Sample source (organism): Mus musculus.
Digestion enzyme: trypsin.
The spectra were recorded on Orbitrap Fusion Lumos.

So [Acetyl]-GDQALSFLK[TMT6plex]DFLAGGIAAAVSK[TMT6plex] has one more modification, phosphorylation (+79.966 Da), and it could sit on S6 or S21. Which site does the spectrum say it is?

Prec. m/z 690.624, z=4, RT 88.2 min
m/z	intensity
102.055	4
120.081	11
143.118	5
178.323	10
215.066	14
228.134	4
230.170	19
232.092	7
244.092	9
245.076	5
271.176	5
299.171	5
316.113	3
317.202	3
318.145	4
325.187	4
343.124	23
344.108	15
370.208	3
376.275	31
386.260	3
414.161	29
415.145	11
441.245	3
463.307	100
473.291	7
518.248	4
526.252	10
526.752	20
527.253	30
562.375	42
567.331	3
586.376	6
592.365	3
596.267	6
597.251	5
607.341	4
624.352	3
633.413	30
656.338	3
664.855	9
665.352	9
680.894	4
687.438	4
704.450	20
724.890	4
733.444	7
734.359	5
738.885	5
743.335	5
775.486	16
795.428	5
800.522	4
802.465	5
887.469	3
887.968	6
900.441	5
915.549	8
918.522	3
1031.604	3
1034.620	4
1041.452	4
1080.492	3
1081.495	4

The modification resides on S6; written in full, [Acetyl]-GDQALS[Phospho]FLK[TMT6plex]DFLAGGIAAAVSK[TMT6plex]. Compatible with y2 at 463.307, y3 at 562.375 and y4 at 633.413: S6. Not compatible: S21.

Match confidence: 99%
Identified fragments: {"120.081": "F immonium", "215.066": "b2", "228.134": "int(GGI)", "230.170": "tag ion", "244.092": "int(DQ)", "299.171": "int(LAGG)", "343.124": "b3", "376.275": "y1", "414.161": "b4", "463.307": "y2", "473.291": "int(K[TMT6plex]D)", "562.375": "y3", "586.376": "int(LK[TMT6plex]D)", "596.267": "b6-H3PO4", "607.341": "b9-H3PO4++", "633.413": "y4", "664.855": "b10-H3PO4++", "665.352": "b10-H3PO4++ iso1", "704.450": "y5", "733.444": "int(FLK[TMT6plex]D)", "743.335": "b7-H3PO4", "775.486": "y6", "887.469": "b15-H3PO4++", "887.968": "b15-H3PO4++ iso1"}